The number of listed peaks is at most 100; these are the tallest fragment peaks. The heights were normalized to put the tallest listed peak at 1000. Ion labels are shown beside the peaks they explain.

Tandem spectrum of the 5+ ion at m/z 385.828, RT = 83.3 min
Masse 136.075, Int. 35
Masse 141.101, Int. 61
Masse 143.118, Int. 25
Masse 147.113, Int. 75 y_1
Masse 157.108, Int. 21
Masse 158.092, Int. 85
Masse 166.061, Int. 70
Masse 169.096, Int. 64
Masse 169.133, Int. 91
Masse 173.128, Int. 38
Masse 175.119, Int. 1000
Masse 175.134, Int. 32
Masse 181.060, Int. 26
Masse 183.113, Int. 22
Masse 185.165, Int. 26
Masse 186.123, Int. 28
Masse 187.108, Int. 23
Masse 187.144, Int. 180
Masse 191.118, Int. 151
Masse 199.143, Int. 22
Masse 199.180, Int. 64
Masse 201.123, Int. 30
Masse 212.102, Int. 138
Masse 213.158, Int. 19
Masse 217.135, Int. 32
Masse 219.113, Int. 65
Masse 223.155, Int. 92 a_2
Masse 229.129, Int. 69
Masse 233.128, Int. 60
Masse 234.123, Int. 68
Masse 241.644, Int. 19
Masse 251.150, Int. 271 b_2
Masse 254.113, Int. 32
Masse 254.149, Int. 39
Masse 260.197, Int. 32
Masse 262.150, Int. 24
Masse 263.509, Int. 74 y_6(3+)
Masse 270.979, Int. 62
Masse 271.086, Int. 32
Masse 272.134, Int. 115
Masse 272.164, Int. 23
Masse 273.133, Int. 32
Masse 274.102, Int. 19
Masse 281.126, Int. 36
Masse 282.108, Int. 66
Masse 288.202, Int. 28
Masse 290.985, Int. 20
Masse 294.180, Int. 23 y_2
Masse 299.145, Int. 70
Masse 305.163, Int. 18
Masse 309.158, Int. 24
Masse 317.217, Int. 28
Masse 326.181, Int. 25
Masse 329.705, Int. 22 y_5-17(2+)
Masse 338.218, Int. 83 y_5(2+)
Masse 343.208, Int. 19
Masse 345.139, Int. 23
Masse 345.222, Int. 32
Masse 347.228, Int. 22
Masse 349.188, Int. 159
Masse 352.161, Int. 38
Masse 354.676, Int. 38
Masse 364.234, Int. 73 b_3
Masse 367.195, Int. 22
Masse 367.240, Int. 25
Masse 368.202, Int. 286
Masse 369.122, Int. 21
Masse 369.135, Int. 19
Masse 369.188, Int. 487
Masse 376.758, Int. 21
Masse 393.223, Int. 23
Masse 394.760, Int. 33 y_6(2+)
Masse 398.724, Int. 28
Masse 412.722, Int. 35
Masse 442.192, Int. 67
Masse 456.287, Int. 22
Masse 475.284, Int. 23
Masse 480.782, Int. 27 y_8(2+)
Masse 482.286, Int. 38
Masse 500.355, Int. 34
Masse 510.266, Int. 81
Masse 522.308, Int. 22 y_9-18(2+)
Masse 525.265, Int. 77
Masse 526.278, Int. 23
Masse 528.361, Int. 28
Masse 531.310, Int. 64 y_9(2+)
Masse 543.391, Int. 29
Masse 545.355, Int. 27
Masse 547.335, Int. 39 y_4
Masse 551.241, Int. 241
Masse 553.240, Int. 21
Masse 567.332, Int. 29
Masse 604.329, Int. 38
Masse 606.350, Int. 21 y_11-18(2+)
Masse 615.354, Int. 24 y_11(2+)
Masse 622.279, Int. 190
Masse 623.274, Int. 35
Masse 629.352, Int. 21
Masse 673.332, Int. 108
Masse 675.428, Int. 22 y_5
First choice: IHLFGKPATGDLKRPFK
Estimated confidence: probable, 90%
Modified residues: none
Monoisotopic mass: 1924.1047 Da
Matched intensity: 14%
Backbone bonds with an ion: 10 of 16
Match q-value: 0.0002
From protein: SRP-independent targeting protein 3 (PHO88, P38264)
Precursor neutral mass: 1924.104 Da
Order not shown by the fragments: I1-H2, F4-K6, P7-A8, G10-D11, R14-P15

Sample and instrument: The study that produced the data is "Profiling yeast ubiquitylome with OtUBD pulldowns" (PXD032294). The sample is from Saccharomyces cerevisiae. The protein sample was treated with trypsin for digestion. The experiment used Q Exactive as its mass spectrometer.